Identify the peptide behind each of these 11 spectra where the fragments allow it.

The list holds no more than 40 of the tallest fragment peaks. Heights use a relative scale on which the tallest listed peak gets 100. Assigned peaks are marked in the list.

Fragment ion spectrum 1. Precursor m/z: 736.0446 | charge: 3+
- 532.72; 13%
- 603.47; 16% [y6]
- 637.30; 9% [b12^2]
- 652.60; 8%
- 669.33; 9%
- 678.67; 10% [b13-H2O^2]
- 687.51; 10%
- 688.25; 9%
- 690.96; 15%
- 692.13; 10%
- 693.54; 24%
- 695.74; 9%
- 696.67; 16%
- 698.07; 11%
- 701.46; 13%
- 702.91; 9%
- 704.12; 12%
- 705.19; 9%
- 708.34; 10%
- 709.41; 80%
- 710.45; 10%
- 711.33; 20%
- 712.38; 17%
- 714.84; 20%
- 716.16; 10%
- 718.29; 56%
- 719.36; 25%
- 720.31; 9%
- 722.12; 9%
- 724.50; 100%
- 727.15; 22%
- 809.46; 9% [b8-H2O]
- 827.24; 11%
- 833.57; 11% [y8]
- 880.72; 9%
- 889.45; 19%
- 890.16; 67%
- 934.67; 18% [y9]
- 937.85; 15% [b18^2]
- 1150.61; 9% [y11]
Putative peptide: EGNKPSTLKTSETTEAAQVSK, 90%

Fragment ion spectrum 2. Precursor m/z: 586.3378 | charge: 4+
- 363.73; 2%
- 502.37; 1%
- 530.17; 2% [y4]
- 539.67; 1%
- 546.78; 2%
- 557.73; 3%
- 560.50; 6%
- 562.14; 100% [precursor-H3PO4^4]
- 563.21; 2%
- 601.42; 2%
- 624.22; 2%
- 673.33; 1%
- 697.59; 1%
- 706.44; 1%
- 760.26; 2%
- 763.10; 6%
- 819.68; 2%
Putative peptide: RTPTTLSIKPLGAIS[+79.9663]PVLNRK, 30%; or RTPTTLS[+79.9663]IKPLGAISPVLNRK, 20%
The peaks do not settle the modification site.

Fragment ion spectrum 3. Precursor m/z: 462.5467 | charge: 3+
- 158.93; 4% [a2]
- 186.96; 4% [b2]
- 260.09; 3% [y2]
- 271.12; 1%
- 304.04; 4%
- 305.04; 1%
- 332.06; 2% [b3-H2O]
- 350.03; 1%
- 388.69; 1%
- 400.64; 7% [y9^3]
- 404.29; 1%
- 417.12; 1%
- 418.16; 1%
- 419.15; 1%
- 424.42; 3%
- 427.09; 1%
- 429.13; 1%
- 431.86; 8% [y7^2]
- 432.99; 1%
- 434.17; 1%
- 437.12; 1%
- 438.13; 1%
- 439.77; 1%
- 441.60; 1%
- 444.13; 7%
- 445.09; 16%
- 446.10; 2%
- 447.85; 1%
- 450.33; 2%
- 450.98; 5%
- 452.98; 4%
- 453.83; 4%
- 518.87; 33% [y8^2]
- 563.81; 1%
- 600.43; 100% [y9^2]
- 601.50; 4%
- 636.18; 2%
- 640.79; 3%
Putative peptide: DAYC[+71.0371]SEEKELK, 70%

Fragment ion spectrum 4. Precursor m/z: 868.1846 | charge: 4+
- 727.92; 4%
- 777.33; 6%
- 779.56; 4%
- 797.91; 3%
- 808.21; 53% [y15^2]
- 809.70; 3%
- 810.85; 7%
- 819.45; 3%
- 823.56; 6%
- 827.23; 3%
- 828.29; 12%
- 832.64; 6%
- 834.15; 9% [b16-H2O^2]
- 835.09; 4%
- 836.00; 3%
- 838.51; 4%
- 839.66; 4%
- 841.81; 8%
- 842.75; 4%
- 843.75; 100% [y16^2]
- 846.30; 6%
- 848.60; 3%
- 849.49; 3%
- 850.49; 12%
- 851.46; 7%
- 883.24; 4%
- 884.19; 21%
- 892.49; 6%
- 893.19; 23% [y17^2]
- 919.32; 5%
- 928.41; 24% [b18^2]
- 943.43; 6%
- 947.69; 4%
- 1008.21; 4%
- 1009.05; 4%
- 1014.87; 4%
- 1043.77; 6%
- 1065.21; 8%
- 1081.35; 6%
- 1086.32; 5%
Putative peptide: LVQSTDGYAGHVIIETVAPNSPAAM[+15.9949]ADLQRGDR picked at isotope +1, 85%

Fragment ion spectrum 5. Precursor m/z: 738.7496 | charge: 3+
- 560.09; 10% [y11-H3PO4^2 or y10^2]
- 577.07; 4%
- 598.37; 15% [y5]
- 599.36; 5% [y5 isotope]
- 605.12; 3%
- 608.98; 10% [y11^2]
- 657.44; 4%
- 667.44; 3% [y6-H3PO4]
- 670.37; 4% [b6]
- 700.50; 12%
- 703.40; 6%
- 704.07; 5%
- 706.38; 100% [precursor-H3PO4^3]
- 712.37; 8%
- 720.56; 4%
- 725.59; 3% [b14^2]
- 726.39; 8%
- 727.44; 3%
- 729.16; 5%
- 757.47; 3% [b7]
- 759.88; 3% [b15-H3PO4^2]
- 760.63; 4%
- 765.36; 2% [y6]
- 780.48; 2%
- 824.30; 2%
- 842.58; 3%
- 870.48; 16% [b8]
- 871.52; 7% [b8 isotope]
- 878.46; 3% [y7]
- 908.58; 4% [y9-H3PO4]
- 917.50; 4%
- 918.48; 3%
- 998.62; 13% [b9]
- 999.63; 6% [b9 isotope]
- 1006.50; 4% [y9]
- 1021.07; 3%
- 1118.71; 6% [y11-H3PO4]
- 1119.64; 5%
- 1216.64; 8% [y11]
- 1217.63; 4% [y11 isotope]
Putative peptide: RTPTTLSIKPLGAIS[+79.9663]PVLNR, 90%

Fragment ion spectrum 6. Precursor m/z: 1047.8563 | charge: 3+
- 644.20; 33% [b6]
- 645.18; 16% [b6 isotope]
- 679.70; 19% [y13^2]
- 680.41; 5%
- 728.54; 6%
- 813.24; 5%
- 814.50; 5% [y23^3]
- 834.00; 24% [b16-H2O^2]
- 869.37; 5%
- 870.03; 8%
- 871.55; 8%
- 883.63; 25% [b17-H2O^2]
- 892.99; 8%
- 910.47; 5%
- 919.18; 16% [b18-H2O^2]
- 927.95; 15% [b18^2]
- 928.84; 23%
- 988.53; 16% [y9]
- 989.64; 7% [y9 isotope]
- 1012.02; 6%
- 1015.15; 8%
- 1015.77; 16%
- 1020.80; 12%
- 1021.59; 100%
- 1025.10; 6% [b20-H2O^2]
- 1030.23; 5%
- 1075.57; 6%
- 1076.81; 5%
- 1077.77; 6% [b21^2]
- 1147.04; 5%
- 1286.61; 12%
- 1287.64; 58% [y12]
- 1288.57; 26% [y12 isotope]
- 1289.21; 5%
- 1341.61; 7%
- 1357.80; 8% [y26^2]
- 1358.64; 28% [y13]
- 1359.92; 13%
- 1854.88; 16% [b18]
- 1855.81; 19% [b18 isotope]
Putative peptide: LVQSTDGYAGHVIIETVAPN[+0.9840]SPAAM[+15.9949]ADLQR, 55%

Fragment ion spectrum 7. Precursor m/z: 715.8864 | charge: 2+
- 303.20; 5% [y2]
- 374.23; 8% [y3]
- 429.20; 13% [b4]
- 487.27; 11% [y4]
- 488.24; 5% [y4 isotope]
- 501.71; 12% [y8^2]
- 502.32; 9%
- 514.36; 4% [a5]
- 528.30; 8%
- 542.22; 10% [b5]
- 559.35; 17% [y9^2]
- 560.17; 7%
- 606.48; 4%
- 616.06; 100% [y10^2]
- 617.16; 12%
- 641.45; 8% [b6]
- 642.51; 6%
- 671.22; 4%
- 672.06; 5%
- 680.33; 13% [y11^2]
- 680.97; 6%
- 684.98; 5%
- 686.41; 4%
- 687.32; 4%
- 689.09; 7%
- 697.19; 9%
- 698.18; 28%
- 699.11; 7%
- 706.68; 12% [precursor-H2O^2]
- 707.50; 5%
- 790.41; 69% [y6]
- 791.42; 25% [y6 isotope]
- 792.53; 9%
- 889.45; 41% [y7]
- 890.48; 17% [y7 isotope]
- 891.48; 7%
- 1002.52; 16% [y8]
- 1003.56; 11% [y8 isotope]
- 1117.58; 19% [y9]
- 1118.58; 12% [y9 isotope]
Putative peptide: AEIDLVC[+71.0371]ELAKR, 45%

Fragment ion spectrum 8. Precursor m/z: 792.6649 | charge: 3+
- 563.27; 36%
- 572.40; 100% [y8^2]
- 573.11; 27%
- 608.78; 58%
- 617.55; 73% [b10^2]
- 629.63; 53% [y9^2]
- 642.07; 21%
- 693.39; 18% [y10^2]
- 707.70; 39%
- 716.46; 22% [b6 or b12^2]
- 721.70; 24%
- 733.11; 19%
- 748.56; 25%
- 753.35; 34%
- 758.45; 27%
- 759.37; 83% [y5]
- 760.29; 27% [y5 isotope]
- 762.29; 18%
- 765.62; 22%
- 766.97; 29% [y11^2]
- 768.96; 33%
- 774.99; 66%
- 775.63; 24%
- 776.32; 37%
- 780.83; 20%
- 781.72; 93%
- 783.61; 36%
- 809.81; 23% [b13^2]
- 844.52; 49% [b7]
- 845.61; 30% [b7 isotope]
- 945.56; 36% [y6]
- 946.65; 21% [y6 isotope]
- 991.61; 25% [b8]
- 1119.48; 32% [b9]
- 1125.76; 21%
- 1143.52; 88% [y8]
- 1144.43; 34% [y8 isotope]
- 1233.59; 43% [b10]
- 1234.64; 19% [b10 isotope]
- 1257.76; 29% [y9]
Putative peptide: HSFQDTQFQNPTWC[+71.0371]DYC[+57.0215]K, 40%

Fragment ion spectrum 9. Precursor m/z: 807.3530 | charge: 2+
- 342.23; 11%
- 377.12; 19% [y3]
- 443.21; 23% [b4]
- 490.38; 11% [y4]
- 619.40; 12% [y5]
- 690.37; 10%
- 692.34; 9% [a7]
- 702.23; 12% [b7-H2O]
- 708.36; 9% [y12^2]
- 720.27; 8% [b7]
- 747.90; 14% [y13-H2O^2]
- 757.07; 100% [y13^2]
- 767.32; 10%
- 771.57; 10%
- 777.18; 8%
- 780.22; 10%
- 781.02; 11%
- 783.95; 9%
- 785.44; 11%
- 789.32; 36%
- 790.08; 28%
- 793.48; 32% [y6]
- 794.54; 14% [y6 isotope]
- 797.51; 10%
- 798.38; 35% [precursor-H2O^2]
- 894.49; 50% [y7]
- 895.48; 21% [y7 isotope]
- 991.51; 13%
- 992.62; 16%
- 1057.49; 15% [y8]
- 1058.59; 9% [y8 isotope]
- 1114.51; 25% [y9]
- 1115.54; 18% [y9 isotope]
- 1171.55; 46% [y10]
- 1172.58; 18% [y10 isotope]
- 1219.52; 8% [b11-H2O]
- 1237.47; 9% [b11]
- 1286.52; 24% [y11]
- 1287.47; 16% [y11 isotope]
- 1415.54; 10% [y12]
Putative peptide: TPEDGGYTC[+71.0371]EITEK, 70%

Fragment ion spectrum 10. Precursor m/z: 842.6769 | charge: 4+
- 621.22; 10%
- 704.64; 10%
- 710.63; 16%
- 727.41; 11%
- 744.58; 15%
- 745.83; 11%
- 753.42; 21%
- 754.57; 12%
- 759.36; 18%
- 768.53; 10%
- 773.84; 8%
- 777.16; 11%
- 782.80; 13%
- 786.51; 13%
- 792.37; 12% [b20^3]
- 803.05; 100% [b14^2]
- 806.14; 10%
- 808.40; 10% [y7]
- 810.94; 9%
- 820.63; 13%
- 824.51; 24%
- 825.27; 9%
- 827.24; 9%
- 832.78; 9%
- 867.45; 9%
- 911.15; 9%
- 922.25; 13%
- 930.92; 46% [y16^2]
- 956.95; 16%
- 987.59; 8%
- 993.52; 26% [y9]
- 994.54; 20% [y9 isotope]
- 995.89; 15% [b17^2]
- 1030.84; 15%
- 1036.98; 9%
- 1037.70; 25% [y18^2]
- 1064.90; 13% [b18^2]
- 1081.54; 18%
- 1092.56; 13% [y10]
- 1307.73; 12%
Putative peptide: EKELHLVEEVSTLPKEEHFVGQMSLSENK picked at isotope +1, 90%

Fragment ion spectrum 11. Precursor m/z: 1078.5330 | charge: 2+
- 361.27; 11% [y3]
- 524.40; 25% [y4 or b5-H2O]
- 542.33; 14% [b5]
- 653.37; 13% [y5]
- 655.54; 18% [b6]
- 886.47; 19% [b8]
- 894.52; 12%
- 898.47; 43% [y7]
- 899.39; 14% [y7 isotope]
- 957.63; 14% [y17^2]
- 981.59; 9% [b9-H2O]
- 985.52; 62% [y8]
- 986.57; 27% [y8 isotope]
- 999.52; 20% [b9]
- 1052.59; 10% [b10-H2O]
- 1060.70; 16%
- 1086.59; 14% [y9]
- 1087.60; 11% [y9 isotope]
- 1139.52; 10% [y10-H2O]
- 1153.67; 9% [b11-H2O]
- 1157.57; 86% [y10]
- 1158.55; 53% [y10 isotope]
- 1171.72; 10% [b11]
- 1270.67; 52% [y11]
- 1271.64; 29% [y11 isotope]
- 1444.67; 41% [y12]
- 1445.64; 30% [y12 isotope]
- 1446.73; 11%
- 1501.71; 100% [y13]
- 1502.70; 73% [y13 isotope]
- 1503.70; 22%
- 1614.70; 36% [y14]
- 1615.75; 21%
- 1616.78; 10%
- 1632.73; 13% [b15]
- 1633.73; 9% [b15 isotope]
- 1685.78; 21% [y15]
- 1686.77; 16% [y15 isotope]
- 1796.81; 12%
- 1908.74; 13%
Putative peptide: LEEVALGC[+71.0371]LATSNMEYLTK, 90%

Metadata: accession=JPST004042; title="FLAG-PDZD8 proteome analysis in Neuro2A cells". Sample origin: Mus musculus. Digestion was done with trypsin. Data were collected on LTQ Orbitrap. Fragment masses are of low resolution, good to about 0.5 m/z.